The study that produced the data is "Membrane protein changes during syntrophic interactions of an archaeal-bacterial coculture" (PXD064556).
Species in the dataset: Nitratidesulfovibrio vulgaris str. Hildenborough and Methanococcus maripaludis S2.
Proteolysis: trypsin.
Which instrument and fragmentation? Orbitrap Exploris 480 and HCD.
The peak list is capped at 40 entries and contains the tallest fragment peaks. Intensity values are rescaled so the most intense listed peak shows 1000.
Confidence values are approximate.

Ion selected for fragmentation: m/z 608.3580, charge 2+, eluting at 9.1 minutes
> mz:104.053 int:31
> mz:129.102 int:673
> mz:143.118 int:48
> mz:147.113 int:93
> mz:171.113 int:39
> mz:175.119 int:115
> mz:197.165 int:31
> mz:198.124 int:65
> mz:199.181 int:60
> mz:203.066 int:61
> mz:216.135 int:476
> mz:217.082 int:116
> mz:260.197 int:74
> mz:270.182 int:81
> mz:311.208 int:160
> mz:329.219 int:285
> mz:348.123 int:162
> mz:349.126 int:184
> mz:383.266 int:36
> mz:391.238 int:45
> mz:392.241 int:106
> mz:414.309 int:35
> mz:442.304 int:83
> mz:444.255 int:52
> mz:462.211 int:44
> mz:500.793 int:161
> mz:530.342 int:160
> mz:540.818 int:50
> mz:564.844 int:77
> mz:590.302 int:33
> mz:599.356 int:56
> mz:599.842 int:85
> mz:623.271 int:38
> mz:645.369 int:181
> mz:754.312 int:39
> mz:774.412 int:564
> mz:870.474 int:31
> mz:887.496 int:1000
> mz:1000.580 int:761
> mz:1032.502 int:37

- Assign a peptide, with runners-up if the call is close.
  SKIIEDNKIR
Confidence in the match: 0.99
Also possible: n/a

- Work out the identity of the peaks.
  175.119 -> y(1); 198.124 -> b(2)-H2O; 216.135 -> b(2); 311.208 -> b(3)-H2O; 329.219 -> b(3); 414.309 -> a(4); 442.304 -> b(4); 444.255 -> y(7)^2; 500.793 -> y(8)^2; 530.342 -> y(4); 564.844 -> y(9)^2; 599.356 -> precursor-H2O^2; 599.842 -> precursor-NH3^2; 645.369 -> y(5); 774.412 -> y(6); 870.474 -> y(7)-NH3; 887.496 -> y(7); 1000.580 -> y(8)

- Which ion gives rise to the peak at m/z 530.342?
  Identity of m/z 530.342: y(4) - the last 4 residues (NKIR), charge 1+.

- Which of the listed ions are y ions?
  y1, y4, y5, y6, y7, y8 and y9.

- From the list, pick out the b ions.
  b2, b3 and b4.

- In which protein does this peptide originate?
  ATP/GTP-binding site motif A (P-loop):Small GTP-binding protein domain (MMP0901, Q6LYT6, Methanococcus maripaludis), residues 49 to 58.